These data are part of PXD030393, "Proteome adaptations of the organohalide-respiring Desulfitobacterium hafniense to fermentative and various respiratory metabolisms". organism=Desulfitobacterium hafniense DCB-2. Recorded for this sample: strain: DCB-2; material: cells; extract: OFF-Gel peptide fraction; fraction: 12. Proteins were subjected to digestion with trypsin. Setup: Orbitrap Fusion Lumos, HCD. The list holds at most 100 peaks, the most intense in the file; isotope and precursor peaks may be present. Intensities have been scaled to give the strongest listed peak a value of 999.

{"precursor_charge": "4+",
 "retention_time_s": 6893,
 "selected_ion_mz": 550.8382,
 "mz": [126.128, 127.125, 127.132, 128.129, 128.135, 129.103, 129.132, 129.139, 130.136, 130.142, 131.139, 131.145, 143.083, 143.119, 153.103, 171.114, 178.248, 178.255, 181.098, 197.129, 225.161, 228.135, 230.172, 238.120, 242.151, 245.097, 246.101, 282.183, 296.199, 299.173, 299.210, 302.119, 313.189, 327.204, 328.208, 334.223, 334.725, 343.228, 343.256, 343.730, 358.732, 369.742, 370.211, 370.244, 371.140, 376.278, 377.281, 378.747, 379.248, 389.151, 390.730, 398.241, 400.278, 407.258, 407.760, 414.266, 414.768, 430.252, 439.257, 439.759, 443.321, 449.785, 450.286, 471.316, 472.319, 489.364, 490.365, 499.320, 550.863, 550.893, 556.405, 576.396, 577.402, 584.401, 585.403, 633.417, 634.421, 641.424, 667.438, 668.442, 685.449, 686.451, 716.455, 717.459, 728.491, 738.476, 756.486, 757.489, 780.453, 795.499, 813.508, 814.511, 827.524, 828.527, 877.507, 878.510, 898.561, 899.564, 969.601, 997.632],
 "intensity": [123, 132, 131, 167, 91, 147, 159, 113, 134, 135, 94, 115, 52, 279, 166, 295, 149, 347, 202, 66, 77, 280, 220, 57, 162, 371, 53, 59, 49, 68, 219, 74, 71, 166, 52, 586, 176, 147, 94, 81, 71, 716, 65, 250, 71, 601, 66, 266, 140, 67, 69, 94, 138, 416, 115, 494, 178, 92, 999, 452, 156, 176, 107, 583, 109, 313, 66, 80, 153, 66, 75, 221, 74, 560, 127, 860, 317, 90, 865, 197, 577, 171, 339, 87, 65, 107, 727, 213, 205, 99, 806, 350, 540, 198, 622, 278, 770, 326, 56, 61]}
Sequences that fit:
1) [TMT6plex]-IGALTAAAVAVGVPM[Oxidation]GSLK[TMT6plex]	99%
Molecular formula: C93[13C]8H176N22[15N]2O27S; Precursor mass error: +7.7 ppm; Share of listed intensity explained: 76%; Bonds covered: 15 of 18; Protein match: 4Fe-4S ferredoxin iron-sulfur binding domain protein (Dhaf_3360, B8G2M8); Protein's organism: Desulfitobacterium hafniense; Precursor neutral mass: 2199.324 Da; Residues whose order the peaks leave open: A10-V13
Labelled peaks:
126.128,tag reporter
127.125,tag reporter
127.132,tag reporter
128.129,tag reporter
128.135,tag reporter
129.132,tag reporter
129.139,tag reporter
130.136,tag reporter
130.142,tag reporter
131.139,tag reporter
131.145,tag reporter
143.083,int. AA
143.119,int. AV-CO
171.114,int. AV
197.129,int. VP
228.135,int. AVG
230.172,whole tag
242.151,int. GAL
245.097,int. PM[Oxidation]
246.101,int. PM[Oxidation] M+1
302.119,int. PM[Oxidation]G
313.189,int. AAAV
327.204,int. VAVG
328.208,int. VAVG M+1
343.256,b(1)
358.732,y(5)-CH4SO++
376.278,y(1)
377.281,y(1) M+1
389.151,int. PM[Oxidation]GS
390.730,y(5)++
400.278,b(2)
407.258,y(6)-CH4SO++
407.760,y(6)-CH4SO++ M+1
430.252,y(6)-H2O++
439.257,y(6)++
439.759,y(6)++ M+1
443.321,a(3)
471.316,b(3)
472.319,b(3) M+1
489.364,y(2)
490.365,y(2) M+1
556.405,a(4)
576.396,y(3)
577.402,y(3) M+1
584.401,b(4)
585.403,b(4) M+1
633.417,y(4)
634.421,y(4) M+1
667.438,b(5)-H2O
668.442,b(5)-H2O M+1
685.449,b(5)
686.451,b(5) M+1
716.455,y(5)-CH4SO
717.459,y(5)-CH4SO M+1
728.491,a(6)
738.476,b(6)-H2O
756.486,b(6)
757.489,b(6) M+1
780.453,y(5)
813.508,y(6)-CH4SO
814.511,y(6)-CH4SO M+1
827.524,b(7)
828.527,b(7) M+1
877.507,y(6)
878.510,y(6) M+1
898.561,b(8)
899.564,b(8) M+1
969.601,y(8)-CH4SO
997.632,b(9)